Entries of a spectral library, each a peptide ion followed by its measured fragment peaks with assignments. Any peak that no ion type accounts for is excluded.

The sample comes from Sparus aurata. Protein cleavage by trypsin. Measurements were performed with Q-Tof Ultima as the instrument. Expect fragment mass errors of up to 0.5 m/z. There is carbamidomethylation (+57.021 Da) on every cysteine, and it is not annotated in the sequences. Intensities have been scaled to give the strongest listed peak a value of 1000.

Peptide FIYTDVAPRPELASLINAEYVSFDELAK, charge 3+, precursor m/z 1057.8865
233.15  562 [a2]
261.14  425 [b2]
331.21  162 [y3]
424.20  163 [b3]
460.25  298 [y4]
575.27  267 [y5]
622.24  117 [b5-H2O]
640.26  187 [b5]
645.25  118 [b11²⁺]
722.32  323 [y6]
809.35  1000 [y7]
908.41  482 [y8]
1063.50  130 [b9]
1071.47  578 [y9]
1200.50  415 [y10]
1271.54  318 [y11]
1323.89  174 [y24²⁺]
1385.57  561 [y12]
1447.66  209 [y26-NH3²⁺ or y26-H2O²⁺]
1473.63  136 [b13]
1477.66  157 [b26²⁺]
1498.63  168 [y13]
1542.64  292 [b14-H2O]
1560.64  153 [b14]
1953.90  112 [b18-H2O]
2362.03  264 [y21]
2433.17  215 [y22]
2532.14  226 [y23]
2911.21  319 [y26]
Match confidence: 99%

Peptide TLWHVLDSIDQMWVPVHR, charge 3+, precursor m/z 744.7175
159.09  66 [Imm-W]
175.12  126 [y1]
187.14  49 [a2]
201.12  51 [b3²⁺]
295.14  125 [y2-NH3]
312.16  111 [y2]
411.23  87 [y3]
491.26  183 [y4-NH3]
508.28  1000 [y4]
510.27  71 [a4]
538.26  238 [b4]
607.35  349 [y5]
609.33  79 [a5]
619.32  48 [b5-H2O]
637.33  322 [b5]
750.41  121 [b6]
793.42  464 [y6]
865.42  155 [b7]
924.46  186 [y7]
952.46  157 [b8]
1035.50  59 [y8-NH3]
1052.51  70 [y8]
1167.53  64 [y9]
1180.56  129 [b10]
1308.61  90 [b11]
1439.68  45 [b12]
Match confidence: 99%

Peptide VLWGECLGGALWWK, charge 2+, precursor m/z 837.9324
159.08  254 [Imm-W]
185.15  179 [a2]
213.15  176 [b2]
316.15  154 [y2-NH3]
333.17  866 [y2]
399.20  109 [b3]
456.23  232 [b4]
519.23  828 [y3]
585.26  121 [b5]
632.31  263 [y4]
685.28  134 [y5-H2O]
703.33  161 [y5]
745.26  142 [b6]
760.35  338 [y6]
817.38  1000 [y7]
930.45  386 [y8]
1090.47  347 [y9]
1219.51  211 [y10]
1276.53  668 [y11]
1462.57  193 [y12]
Match confidence: 99%

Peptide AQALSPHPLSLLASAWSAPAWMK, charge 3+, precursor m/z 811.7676
159.09  95 [Imm-W]
200.11  248 [b2]
271.15  274 [b3]
278.16  133 [y2]
464.25  270 [y3]
632.34  1000 [y5]
703.39  299 [y6]
705.38  82 [b7]
785.48  147 [b8-NH3]
790.42  464 [y7]
887.46  79 [a9]
898.50  153 [b9-NH3]
915.51  159 [b9]
976.50  315 [y8]
984.58  133 [b10-H2O]
985.55  177 [b20²⁺ or b10-NH3]
1029.62  148 [y9-H2O]
1047.53  146 [y9]
1069.59  153 [b21-H2O²⁺]
1097.63  232 [b11-H2O]
1098.63  83 [b11-H2O+i]
1115.67  208 [b11]
1117.60  80 [y21²⁺]
1134.57  148 [y10]
1205.58  106 [y11]
1228.75  134 [b12]
1299.76  99 [b13]
Match confidence: 99%

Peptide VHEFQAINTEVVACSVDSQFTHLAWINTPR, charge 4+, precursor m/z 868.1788
237.15  229 [b2]
255.17  153 [y2-NH3]
272.19  222 [y2]
366.21  320 [b3]
373.25  112 [y3]
470.27  83 [y4-NH3 or b8²⁺]
487.30  388 [y4]
513.29  170 [b4]
600.40  438 [y5]
613.33  144 [a5]
641.35  436 [b5]
684.40  121 [b12²⁺ or a6]
695.38  86 [b6-NH3]
712.40  998 [b6]
786.48  624 [y6]
797.49  186 [a7]
825.49  777 [b7]
857.53  1000 [y7]
939.54  348 [b8]
970.62  596 [y8]
1022.58  386 [b9-H2O]
1040.59  324 [b9]
1107.68  671 [y9]
1169.64  446 [b10]
1208.75  437 [y10]
1268.73  170 [b11]
1355.83  322 [y11]
1483.92  99 [y12]
1570.94  311 [y13]
1685.98  311 [y14 or y29²⁺]
1785.03  105 [y15 or b16]
1872.07  207 [y16]
2032.14  118 [y17]
2103.16  212 [y18]
2202.25  115 [y19]
Match confidence: 99%